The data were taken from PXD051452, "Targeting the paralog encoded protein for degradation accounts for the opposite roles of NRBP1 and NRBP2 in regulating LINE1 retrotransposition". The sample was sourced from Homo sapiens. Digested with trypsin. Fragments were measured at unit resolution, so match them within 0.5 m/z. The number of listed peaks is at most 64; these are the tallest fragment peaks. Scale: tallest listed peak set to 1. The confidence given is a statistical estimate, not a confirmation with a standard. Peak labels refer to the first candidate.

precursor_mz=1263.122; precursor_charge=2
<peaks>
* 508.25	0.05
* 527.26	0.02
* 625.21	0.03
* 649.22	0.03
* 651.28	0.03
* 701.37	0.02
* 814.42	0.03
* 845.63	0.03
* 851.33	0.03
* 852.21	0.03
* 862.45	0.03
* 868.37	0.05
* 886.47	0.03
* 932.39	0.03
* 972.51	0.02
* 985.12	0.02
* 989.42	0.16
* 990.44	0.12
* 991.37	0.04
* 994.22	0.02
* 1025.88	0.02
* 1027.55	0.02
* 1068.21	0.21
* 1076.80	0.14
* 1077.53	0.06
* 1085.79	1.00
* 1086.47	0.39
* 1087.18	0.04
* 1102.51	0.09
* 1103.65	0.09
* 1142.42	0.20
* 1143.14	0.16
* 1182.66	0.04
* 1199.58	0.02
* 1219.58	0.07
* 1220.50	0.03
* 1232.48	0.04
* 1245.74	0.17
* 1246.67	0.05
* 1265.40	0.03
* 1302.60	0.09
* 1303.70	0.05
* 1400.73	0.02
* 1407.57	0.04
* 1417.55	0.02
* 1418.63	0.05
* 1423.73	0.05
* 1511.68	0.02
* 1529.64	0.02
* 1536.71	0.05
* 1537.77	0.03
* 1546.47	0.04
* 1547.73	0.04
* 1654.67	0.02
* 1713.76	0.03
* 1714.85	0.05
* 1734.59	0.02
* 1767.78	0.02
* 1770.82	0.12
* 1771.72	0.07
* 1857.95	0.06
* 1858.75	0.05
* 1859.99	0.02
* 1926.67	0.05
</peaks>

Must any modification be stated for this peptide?
No reportable modification.

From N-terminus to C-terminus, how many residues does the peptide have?
The peptide has 26 residues.

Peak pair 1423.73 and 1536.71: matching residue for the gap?
Spacing 112.98 -> leucine or isoleucine (L/I), residue mass 113.08.

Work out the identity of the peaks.
527.26 (y_5+); 701.37 (y_7+); 932.39 (y_10+); 989.42 (y_11+); 1102.51 (y_12+); 1302.60 (y_14+); 1417.55 (y_15+); 1713.76 (y_18+); 1770.82 (y_19+); 1857.95 (y_20+); 1085.79 (y_23++); 1142.42 (y_24++); 1423.73 (b_14+); 1536.71 (b_15+); 1767.78 (b_18+); 972.51 (y_11-NH3+); 651.28 (b_6-NH3+); 990.44 (y_11+ isotope); 1303.70 (y_14+ isotope); 1537.77 (b_15+ isotope); 1771.72 (y_19+ isotope)

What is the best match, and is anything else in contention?
EILPSQSGPAQDSLLGSSGSSGPEPK, very high

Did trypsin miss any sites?
None were missed.

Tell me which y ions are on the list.
y5, y7, y10, y11, y12, y14, y15, y18, y19, y20, y23 and y24.